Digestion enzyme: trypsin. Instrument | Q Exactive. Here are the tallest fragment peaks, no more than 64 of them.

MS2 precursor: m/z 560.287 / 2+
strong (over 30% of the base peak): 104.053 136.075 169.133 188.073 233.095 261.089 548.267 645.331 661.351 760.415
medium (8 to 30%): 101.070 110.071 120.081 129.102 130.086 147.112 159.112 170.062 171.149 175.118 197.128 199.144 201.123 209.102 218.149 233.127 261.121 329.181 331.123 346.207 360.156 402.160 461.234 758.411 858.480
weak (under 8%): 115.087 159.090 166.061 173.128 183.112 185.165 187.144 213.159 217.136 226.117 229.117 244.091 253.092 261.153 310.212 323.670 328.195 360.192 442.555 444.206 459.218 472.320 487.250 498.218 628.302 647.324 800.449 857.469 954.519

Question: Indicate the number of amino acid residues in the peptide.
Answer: The peptide has 10 residues.

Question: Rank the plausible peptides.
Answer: MEVVLSDQAK
Probability correct: 0.99

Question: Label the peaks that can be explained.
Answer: 101.070 = immonium Q, 104.053 = immonium M, 129.102 = y1-18, 130.086 = y1-17, 147.112 = y1, 171.149 = int. VV-28, 185.165 = int. VL-28, 199.144 = int. VV, 201.123 = y2-17, 213.159 = int. VL, 218.149 = y2, 229.117 = int. EV, 233.095 = a2, 244.091 = int. DQ, 261.089 = b2, 328.195 = y3-18, 329.181 = y3-17, 331.123 = int. SDQ, 346.207 = y3, 360.156 = b3, 402.160 = int. SDQA, 444.206 = y4-17, 461.234 = y4, 548.267 = y5, 661.351 = y6, 760.415 = y7

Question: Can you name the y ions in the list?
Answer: y1, y2, y3, y4, y5, y6 and y7.

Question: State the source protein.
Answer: RelE/StbE family addiction module toxin (HMPREF9195_02294, A0AA87TE40, Treponema medium), residues 1 to 10.

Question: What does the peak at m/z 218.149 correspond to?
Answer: m/z 218.149: y2, the last 2 residues (AK), charge 1+.

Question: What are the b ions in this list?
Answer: b2 and b3.